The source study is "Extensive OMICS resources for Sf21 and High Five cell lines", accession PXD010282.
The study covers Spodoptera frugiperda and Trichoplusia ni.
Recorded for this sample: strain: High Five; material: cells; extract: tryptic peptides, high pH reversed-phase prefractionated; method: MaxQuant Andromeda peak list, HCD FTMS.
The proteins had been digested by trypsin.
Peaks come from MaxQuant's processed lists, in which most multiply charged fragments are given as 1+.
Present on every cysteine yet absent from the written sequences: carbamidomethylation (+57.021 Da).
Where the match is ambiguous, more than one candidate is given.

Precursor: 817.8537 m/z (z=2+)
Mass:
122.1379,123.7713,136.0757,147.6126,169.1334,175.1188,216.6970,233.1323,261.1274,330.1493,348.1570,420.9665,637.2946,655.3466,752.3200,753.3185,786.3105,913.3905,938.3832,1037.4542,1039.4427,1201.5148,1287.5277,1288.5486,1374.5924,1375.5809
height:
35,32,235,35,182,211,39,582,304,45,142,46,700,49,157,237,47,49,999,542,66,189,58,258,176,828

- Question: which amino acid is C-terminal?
  Arginine, written R.

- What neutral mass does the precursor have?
  That works out to 1633.693 Da: (m/z − 1.00728) × 2.

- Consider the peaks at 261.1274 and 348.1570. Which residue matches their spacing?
  A residue mass of 87.0320, that of serine (S), matches the observed gap of 87.0296.

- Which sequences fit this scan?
  M(+15.99)ISSYVGEN(+0.98)GEFER (99%)

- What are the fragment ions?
  - 136.0757: Y immonium
- 175.1188: y1
- 233.1323: a2
- 261.1274: b2
- 330.1493: b3-H2O
- 348.1570: b3
- 637.2946: y5
- 752.3200: y6
- 938.3832: y8
- 1037.4542: y9
- 1374.5924: y12

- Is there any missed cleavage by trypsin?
  Missed cleavages: none.

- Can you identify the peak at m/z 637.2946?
  Peak at m/z 637.2946, assigned y5: the last 5 residues (GEFER), charge 1+.